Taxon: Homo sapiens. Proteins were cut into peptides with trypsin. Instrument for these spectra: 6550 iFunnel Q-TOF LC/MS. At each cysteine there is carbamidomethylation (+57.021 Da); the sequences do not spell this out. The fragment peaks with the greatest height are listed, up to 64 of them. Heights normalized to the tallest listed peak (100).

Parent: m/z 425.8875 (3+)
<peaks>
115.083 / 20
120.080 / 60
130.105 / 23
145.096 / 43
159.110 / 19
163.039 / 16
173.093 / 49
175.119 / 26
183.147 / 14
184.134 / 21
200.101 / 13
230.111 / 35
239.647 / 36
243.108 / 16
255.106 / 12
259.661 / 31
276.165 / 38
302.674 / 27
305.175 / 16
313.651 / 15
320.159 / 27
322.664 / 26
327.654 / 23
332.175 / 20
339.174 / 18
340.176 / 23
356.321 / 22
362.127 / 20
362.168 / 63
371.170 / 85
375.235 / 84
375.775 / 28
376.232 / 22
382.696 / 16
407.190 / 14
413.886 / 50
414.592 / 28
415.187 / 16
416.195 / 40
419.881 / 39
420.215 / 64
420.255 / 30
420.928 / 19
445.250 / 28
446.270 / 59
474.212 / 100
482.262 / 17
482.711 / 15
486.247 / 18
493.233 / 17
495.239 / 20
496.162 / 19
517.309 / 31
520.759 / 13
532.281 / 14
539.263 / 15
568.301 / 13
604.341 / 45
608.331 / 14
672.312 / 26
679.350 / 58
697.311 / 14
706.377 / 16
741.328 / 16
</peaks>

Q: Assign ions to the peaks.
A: y1 +R at 175.119, y2 +T at 276.165, y3 +V at 375.235, y4 +A at 446.270, y5 +A at 517.309, y6 +S at 604.341, y6^2+ at 302.674, b4 at 474.212, b6 +PT at 672.312, y10-NH3^2+ at 486.247, b6-H2O^2+ at 327.654, b7-H2O at 741.328, b7-H2O^2+ at 371.170, prec-H2O^3+ at 419.881, prec-NH3^3+ at 420.215, int. SAA at 230.111

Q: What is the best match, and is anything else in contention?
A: RMDAPTSAAVTR (prob. 99%)

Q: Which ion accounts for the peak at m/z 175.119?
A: You are looking at y1 at m/z 175.119, which corresponds to the last residue (R), charge 1+.

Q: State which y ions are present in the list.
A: y1, y2, y3, y4, y5 and y6.

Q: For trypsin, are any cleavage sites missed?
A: 1 skipped, after R1.